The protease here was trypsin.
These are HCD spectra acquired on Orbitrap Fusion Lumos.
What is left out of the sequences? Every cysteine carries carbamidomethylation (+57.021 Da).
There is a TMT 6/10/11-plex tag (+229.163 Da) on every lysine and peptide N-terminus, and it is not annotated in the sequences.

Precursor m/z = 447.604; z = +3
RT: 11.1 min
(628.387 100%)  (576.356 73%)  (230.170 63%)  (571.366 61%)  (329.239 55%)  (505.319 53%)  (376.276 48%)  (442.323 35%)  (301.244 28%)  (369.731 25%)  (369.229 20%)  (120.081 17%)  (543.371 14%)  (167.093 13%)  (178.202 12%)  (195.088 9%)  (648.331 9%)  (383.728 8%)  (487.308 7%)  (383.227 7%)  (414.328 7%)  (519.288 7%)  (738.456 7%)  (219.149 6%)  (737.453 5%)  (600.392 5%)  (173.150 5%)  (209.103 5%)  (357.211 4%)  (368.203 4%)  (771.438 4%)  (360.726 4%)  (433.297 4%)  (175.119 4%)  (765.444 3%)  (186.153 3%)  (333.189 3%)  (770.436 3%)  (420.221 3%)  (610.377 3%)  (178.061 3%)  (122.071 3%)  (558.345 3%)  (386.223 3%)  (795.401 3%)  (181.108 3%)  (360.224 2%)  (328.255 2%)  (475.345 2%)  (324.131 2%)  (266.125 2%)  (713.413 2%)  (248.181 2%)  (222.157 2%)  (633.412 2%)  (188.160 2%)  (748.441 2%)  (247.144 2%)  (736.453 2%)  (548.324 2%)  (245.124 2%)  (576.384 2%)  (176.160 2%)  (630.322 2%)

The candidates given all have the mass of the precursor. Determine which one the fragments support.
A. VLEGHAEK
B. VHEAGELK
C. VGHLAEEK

Final answer: A, VLEGHAEK.

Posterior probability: 99%
Peak annotations: 376.276 -> y1 | 505.319 -> y2 | 576.356 -> y3 | 713.413 -> y4 | 357.211 -> y4 2+ | 770.436 -> y5 | 329.239 -> b1 | 442.323 -> b2 | 571.366 -> b3 | 628.387 -> b4 | 765.444 -> b5 | 383.227 -> b5 2+ | 487.308 -> y2-H2O | 558.345 -> y3-H2O | 610.377 -> b4-H2O | 301.244 -> a1 | 414.328 -> a2 | 543.371 -> a3 | 600.392 -> a4 | 737.453 -> a5 | 167.093 -> int(GH-CO) | 181.108 -> int(HA-CO) | 195.088 -> int(GH) | 209.103 -> int(HA) | 266.125 -> int(GHA) | 324.131 -> int(EGH) | 230.170 -> whole tag